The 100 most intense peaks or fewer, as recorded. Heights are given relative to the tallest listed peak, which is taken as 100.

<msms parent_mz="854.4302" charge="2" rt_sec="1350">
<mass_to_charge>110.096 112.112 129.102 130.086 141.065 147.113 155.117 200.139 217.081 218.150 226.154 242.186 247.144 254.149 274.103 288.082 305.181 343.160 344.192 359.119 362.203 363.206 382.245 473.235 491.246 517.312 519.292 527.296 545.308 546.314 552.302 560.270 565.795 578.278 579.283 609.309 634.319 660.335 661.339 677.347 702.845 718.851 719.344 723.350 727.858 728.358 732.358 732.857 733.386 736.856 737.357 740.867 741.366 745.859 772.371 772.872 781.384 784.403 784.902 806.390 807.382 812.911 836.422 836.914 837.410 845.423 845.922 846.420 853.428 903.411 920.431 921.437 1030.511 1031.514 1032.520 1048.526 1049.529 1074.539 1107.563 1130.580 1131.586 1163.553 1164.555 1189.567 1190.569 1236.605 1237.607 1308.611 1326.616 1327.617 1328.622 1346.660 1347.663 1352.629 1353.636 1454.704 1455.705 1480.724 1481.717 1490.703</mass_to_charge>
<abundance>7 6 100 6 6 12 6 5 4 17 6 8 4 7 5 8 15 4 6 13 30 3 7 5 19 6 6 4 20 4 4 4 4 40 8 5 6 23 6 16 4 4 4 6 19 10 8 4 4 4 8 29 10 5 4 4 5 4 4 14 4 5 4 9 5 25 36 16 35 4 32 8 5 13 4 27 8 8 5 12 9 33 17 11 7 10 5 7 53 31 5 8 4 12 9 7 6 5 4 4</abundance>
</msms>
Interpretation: (+26.02)-GGIKYDKNEVSEGSAK
Probability correct: 0.85
Mods: an acetaldehyde adduct on the N-terminus
Precursor error: -1.0 ppm
Share of listed intensity explained: 77%
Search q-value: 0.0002
From protein: PorT family protein (CUC04_04365, A0A2G9IFZ3)
Location: 157-172
Protein's organism: Prevotella intermedia
Observed mass: 1706.846 Da
Stretches of unproven order: none
Peaks accounted for:
  147.113 y1
  218.150 y2
  305.181 y3
  362.203 y4
  491.246 y5
  578.278 y6
  677.347 y7
  806.390 y8
  920.431 y9
  1048.526 y10
  1163.553 y11
  1326.616 y12
  1454.704 y13
  727.858 y13^2
  784.403 y14^2
  812.911 y15^2
  141.065 b2
  254.149 b3
  382.245 b4
  545.308 b5
  660.335 b6
  1031.514 b9
  1130.580 b10
  565.795 b10^2
  609.309 b11^2
  1346.660 b12
  1490.703 b14
  745.859 b14^2
  781.384 b15^2
  129.102 y1-18
  130.086 y1-17
  200.139 y2-18
  344.192 y4-18
  473.235 y5-18
  560.270 y6-18
  903.411 y9-17
  1030.511 y10-18
  1308.611 y12-18
  718.851 y13-18^2
  719.344 y13-17^2
  527.296 b5-18
  736.856 b14-18^2
  772.371 b15-18^2
  226.154 a3
  517.312 a5
  845.423 precursor-18^2
  845.922 precursor-17^2
  217.081 SE internal
  242.186 IK internal
  274.103 SEG internal
  343.160 NEV internal
  363.206 y4 isotope
  546.314 b5 isotope
  579.283 y6 isotope
  661.339 b6 isotope
  728.358 y13^2 isotope
  772.872 b15-18^2 isotope
  784.902 y14^2 isotope
  846.420 precursor-17^2 isotope
  921.437 y9 isotope
  1032.520 b9 isotope
  1049.529 y10 isotope
  1131.586 b10 isotope
  1164.555 y11 isotope
  1327.617 y12 isotope
  1328.622 y12 2nd isotope
  1347.663 b12 isotope
  1455.705 y13 isotope

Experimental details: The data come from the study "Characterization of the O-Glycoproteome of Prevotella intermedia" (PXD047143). Taxonomy: Prevotella intermedia ATCC 25611 = DSM 20706. Sample conditions: strain: ATCC 25611. Digestion protease: trypsin. Spectra were acquired on Orbitrap Fusion Lumos.